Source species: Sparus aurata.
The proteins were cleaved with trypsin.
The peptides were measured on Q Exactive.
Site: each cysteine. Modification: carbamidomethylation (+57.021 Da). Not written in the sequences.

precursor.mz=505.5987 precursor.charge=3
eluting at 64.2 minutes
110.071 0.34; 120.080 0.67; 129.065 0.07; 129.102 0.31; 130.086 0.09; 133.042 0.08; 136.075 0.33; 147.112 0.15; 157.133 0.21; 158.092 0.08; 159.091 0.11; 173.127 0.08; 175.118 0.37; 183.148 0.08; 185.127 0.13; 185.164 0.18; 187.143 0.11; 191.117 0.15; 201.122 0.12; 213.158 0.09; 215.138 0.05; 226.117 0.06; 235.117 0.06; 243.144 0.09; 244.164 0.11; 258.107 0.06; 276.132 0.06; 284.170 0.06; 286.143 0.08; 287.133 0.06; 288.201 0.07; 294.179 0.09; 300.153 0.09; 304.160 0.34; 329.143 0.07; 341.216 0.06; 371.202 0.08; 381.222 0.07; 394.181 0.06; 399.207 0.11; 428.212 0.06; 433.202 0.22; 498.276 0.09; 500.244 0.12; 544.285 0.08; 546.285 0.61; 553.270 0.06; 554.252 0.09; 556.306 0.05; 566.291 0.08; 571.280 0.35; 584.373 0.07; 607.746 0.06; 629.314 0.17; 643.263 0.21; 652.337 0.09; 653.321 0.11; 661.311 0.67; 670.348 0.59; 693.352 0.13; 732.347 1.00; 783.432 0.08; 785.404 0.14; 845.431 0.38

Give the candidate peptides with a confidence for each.
NKQEAVIADLEER
Reliability: 99%

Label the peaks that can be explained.
157.133 = internal IA-CO, 158.092 = y1-NH3, 175.118 = y1, 185.127 = internal IA, 185.164 = internal VI-CO, 213.158 = internal VI, 226.117 = b2-NH3, 243.144 = b2, 258.107 = internal QE, 286.143 = b5++, 287.133 = y2-NH3, 300.153 = internal EAV, 304.160 = y2, 329.143 = internal QEA, 371.202 = b3, 428.212 = internal QEAV, 433.202 = y3, 500.244 = b4, 546.285 = y4, 553.270 = b5-H2O, 554.252 = b5-NH3, 571.280 = b5, 652.337 = b6-H2O, 653.321 = b6-NH3, 661.311 = y5, 670.348 = b6, 732.347 = y6, 783.432 = b7, 845.431 = y7